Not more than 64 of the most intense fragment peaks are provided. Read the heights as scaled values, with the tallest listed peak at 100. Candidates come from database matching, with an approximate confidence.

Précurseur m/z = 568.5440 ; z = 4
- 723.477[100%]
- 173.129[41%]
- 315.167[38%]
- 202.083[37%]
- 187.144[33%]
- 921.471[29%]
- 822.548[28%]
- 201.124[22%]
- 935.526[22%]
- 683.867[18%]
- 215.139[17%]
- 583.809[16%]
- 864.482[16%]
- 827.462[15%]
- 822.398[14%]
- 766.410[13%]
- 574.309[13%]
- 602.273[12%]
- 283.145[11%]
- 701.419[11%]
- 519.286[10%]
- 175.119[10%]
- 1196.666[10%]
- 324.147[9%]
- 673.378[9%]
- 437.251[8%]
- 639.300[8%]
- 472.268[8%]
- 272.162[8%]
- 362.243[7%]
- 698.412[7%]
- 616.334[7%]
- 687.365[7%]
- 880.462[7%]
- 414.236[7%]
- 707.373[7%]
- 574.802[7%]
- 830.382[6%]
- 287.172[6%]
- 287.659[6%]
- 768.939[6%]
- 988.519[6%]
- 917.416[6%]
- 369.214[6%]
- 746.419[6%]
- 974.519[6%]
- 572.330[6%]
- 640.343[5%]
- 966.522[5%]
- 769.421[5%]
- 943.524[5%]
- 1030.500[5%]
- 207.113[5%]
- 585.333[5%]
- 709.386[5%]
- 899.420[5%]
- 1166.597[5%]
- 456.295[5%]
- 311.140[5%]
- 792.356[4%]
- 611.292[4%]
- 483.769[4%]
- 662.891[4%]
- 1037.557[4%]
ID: FSENSGLGISLEATVGHHFIR
Posterior probability: 99%
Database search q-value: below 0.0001; Protein match: Multiple PDZ domain protein (MPDZ, O75970); Position in protein: 559-579; Neutral mass: 2270.147 Da; Residues the ladder does not order: F1-G8, T14-V15, H18-I20
Fragment matches:
175.119: y1
207.113: a2
483.769: y8^2
519.286: y9^2
572.330: y4
574.802: y10-H2O^2
583.809: y10^2
640.343: y11^2
683.867: y12^2
709.386: y5
766.410: y6
792.356: b8
966.522: y8
1037.557: y9
1166.597: y10

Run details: Derived from Homo sapiens. Experimental condition: strain: HEK-293T; material: cells; genotype: Flag-CDK4 overexpression; treatment: anti-Flag immunoprecipitation; time: 48 h after transfection; extract: Flag M2-agarose pull-down, SDS-PAGE. The proteins were cleaved with trypsin. The spectra come from Orbitrap Fusion Lumos, and fragmentation was by HCD.